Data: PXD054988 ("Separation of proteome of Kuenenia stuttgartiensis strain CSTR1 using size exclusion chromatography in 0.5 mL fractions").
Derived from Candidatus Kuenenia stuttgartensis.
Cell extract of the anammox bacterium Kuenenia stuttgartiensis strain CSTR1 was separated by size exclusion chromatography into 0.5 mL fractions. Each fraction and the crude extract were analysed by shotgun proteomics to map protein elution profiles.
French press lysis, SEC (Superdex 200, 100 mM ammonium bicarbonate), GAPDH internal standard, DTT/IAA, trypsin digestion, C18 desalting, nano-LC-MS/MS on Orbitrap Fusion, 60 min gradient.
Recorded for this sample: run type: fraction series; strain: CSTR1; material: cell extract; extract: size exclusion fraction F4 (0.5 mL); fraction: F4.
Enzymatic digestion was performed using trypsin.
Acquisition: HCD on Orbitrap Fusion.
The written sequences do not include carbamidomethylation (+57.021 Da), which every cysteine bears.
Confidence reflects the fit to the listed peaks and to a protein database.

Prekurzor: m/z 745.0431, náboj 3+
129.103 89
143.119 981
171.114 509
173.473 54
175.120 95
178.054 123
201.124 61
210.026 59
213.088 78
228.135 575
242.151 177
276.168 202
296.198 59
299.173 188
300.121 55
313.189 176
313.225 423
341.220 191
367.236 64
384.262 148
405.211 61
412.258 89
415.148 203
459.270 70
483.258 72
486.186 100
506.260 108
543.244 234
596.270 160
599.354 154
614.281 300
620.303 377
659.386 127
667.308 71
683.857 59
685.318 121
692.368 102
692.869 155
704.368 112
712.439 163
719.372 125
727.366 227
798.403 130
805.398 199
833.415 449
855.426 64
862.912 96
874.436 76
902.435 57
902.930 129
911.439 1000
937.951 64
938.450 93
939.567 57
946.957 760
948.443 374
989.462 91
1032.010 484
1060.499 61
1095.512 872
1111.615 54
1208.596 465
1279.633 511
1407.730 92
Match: AVGIAPDSDKAIFDNVNTETR
Conf.: 0.99
Close rivals: n/a
Modifications: none
Molecular formula: C95H153N27O35
Calculated mass: 2232.1022 Da
Intensity explained: 80%
Protein match: Glutamate synthase (NADPH) large chain (KsCSTR_24380, Q1Q3W5)
Observed mass: 2232.107 Da
Peptide ends: one end was not made by the enzyme
Residues whose order the peaks leave open: A1-V2, S8-D9
Fragment ions:
129.103 89 n/a
143.119 981 a2
171.114 509 b2
173.473 54 n/a
175.120 95 y1
178.054 123 n/a
201.124 61 n/a
210.026 59 n/a
213.088 78 int(PD)
228.135 575 b3
242.151 177 int(GIA)
276.168 202 y2
296.198 59 n/a
299.173 188 n/a
300.121 55 int(PDS)
313.189 176 n/a
313.225 423 a4
341.220 191 b4
367.236 64 n/a
384.262 148 a5
405.211 61 y3
412.258 89 b5
415.148 203 int(PDSD)
459.270 70 n/a
483.258 72 n/a
486.186 100 n/a
506.260 108 y4
543.244 234 int(PDSDK)
596.270 160 n/a
599.354 154 n/a
614.281 300 int(PDSDKA)
620.303 377 y5
659.386 127 n/a
667.308 71 n/a
683.857 59 n/a
685.318 121 n/a
692.368 102 n/a
692.869 155 n/a
704.368 112 y12^2
712.439 163 n/a
719.372 125 y6
727.366 227 n/a
798.403 130 b16-18^2
805.398 199 y14^2
833.415 449 y7
855.426 64 b17-18^2
862.912 96 y15^2
874.436 76 n/a
902.435 57 y16-18^2
902.930 129 y16-17^2
911.439 1000 y16^2
937.951 64 y17-18^2
938.450 93 y17-17^2
939.567 57 n/a
946.957 760 y17^2
948.443 374 y8
989.462 91 n/a
1032.010 484 y19^2
1060.499 61 n/a
1095.512 872 y9
1111.615 54 n/a
1208.596 465 y10
1279.633 511 y11
1407.730 92 y12